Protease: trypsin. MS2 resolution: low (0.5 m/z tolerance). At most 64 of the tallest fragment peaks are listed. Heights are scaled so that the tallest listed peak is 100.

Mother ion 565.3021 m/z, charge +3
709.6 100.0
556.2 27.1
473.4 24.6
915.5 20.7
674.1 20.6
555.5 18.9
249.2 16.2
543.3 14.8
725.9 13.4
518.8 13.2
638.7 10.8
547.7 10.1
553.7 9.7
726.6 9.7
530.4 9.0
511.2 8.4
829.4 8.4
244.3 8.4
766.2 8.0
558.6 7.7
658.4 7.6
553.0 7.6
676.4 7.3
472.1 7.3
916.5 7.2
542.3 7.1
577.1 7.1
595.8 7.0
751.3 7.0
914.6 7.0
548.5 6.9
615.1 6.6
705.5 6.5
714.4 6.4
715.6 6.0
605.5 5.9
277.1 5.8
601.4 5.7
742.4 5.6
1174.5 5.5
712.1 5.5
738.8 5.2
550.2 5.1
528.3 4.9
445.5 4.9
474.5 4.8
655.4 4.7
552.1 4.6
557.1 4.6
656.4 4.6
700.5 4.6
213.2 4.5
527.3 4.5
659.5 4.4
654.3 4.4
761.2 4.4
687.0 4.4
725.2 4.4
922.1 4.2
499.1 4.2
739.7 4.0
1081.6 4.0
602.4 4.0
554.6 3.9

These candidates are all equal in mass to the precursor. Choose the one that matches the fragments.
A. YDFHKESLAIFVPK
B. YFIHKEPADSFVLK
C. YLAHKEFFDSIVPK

Candidate C. Number of matched b and y ions: 7 for A, 2 for B and 14 for C.

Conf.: 99%
Explained peaks: y(2) at 244.3, a(2) at 249.2, b(2) at 277.1, y(12)+++ at 473.4, b(8)++ at 518.8, y(5) at 543.3, y(10)++ at 605.5, y(6) at 658.4, y(11)++ at 674.1, b(11)++ at 676.4, y(12)++ at 709.6, b(12)++ at 725.9, b(6) at 742.4, y(13)++ at 766.2, y(9) at 1081.6